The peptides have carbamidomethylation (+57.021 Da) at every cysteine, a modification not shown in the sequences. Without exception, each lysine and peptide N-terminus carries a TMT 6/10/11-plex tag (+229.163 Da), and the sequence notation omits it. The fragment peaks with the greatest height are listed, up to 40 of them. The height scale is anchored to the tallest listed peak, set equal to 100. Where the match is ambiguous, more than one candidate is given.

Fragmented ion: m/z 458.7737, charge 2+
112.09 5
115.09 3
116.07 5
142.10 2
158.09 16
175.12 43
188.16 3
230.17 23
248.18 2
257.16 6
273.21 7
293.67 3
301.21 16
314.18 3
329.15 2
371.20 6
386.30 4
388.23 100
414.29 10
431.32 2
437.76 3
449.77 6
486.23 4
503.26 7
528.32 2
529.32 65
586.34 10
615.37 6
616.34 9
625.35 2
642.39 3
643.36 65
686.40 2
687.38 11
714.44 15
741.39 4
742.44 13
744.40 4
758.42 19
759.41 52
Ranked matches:
* AIDGGVR (prob. 99%)
Modifications: only the fixed ones; Precursor error: -1.3 ppm; Bond coverage: 6 of 6; Protein's organism: Chaetomium thermophilum; Measured neutral mass: 915.533 Da; Residues whose order the peaks leave open: none
Fragment matches: y1 = 175.12, y4 = 388.23, y5 = 503.26, y6 = 616.34, b1 = 301.21, b2 = 414.29, b3 = 529.32, b4 = 586.34, b5 = 643.36, y1-NH3 = 158.09, y2-NH3 = 257.16, y3-NH3 = 314.18, y4-NH3 = 371.20, y5-NH3 = 486.23, b5-H2O = 625.35, a1 = 273.21, a2 = 386.30, a5 = 615.37, prec-H2O++ = 449.77, int. DGGV = 329.15, imm R-NH3 = 112.09, intact tag = 230.17

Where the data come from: Species of origin: Thermochaetoides thermophila. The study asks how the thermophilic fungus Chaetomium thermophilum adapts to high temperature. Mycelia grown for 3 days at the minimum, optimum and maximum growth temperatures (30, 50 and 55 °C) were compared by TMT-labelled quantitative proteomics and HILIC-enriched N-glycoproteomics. Enzyme: trypsin. Instrument: Q Exactive Plus, HCD.